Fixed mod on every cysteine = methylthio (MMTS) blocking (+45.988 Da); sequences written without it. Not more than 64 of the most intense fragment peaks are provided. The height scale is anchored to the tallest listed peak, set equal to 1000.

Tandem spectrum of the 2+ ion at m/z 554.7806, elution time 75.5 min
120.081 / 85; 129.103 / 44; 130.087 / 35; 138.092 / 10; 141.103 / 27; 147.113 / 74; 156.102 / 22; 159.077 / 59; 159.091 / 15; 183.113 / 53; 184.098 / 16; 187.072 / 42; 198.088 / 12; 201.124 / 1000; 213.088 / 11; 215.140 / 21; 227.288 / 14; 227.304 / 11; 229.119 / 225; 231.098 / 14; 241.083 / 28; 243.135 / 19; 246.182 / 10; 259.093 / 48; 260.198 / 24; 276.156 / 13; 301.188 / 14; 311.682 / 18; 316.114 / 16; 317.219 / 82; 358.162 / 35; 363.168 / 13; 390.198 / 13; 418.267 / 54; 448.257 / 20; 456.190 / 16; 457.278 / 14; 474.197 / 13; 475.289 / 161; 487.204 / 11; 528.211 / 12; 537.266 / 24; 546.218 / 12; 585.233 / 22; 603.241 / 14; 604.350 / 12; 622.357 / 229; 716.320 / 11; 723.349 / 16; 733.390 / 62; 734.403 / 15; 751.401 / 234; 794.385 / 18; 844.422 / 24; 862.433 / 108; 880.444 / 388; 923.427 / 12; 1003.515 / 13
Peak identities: 147.11: y1, 260.20: y2, 317.22: y3, 418.27: y4, 475.29: y5, 622.36: y6, 311.68: y6 2+, 751.40: y7, 880.44: y8, 229.12: b2, 358.16: b3, 487.20: b4, 129.10: y1-H2O, 130.09: y1-NH3, 457.28: y5-H2O, 604.35: y6-H2O, 733.39: y7-H2O, 862.43: y8-H2O, 201.12: a2, 159.08: int(GT), 215.14: int(LE-CO), 231.10: int(EE-CO), 241.08: int(EE-H2O), 243.14: int(LE), 259.09: int(EE), 363.17: int(FGTG), 120.08: imm(F)
Assignment: DLEEFGTGLK
Confidence: 99%
Competing matches: none in contention
Modifications: none; Elemental formula: C49H77N11O18; Calculated monoisotopic mass: 1107.5448 Da; Precursor mass error: +1.7 ppm; Matched intensity: 85%; Bonds covered: 8 of 9; Order not fixed by the main ion series: D1-L2

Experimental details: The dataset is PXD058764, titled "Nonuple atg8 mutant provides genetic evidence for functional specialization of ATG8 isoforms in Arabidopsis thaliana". Source organism: Arabidopsis thaliana. Sample details: strain: Col-0; material: seedlings, 7-day-old; extract: streptavidin pull-down of biotinylated proteins, on-bead trypsin digest. The peptides come from proteins digested with trypsin. Data were collected with HCD fragmentation on Orbitrap Exploris 480.